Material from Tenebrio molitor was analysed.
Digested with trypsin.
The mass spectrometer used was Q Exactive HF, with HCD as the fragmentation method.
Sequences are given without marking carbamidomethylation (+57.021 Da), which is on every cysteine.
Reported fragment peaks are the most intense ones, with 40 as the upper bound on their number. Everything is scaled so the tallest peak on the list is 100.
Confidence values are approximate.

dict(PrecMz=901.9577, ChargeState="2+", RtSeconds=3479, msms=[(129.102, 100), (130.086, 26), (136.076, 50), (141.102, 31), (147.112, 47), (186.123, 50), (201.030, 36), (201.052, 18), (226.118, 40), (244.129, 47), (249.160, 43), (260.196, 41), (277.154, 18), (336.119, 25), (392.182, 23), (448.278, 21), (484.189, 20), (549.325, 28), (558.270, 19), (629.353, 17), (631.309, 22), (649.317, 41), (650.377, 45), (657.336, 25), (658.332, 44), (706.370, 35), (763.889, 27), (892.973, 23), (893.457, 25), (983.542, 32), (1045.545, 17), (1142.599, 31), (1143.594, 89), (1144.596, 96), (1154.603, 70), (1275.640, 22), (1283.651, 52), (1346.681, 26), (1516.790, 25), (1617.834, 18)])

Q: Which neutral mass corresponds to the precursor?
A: 1801.901 Da, obtained as 2 × (m/z − 1.00728).

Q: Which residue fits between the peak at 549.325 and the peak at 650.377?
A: Subtraction gives 101.052, which matches the residue mass of threonine (T) (101.048).

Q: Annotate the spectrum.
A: 129.10 [y1-H2O]; 130.09 [y1-NH3]; 136.08 [imm Y]; 147.11 [y1]; 244.13 [int DK]; 249.16 [a2]; 260.20 [y2]; 277.15 [b2]; 392.18 [b3]; 448.28 [y4]; 549.33 [y5]; 631.31 [b5-H2O]; 649.32 [b5]; 650.38 [y6]; 706.37 [y13 2+]; 763.89 [y14 2+]; 893.46 [prec-NH3 2+]; 983.54 [y9]; 1154.60 [y11]; 1283.65 [y12]

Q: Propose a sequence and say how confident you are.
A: LYDKEGNGYITTSTLK (confidence 0.90)

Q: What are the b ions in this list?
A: b2, b3 and b5.

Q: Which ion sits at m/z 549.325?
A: The ion at m/z 549.325 is y5, corresponding to the last 5 residues (TSTLK), charge 1+.